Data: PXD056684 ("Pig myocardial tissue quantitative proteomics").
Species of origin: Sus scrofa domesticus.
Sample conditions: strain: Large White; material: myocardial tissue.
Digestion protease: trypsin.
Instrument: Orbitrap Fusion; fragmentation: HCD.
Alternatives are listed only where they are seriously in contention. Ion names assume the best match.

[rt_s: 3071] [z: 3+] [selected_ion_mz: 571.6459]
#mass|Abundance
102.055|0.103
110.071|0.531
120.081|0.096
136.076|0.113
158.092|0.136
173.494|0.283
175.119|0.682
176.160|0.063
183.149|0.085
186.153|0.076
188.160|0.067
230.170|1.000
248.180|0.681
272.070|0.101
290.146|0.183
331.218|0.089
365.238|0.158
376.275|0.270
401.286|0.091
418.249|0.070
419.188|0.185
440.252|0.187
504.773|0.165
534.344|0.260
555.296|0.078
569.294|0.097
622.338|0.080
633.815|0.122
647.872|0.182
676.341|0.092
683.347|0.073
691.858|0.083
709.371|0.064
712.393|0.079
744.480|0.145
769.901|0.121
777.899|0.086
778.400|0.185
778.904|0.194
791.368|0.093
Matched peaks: 102.06 is Imm-E; 120.08 is Imm-F; 158.09 is y1-NH3; 175.12 is y1; 230.17 is tag ion; 290.15 is y2; 331.22 is b1; 418.25 is b2; 419.19 is y3; 622.34 is b4; 647.87 is b8++; 683.35 is y10-NH3++; 691.86 is y10++; 709.37 is b5; 712.39 is b9++; 769.90 is b10++
Top hit: [TMT6plex]-TSFGSLK[TMT6plex]DEDR - very high, 99%
PTMs: a TMT 6/10/11-plex tag on the N-terminus and a TMT 6/10/11-plex tag on K7 | Mass error: +0.7 ppm | Backbone bonds with an ion: 7 of 10 | Neutral mass: 1711.916 Da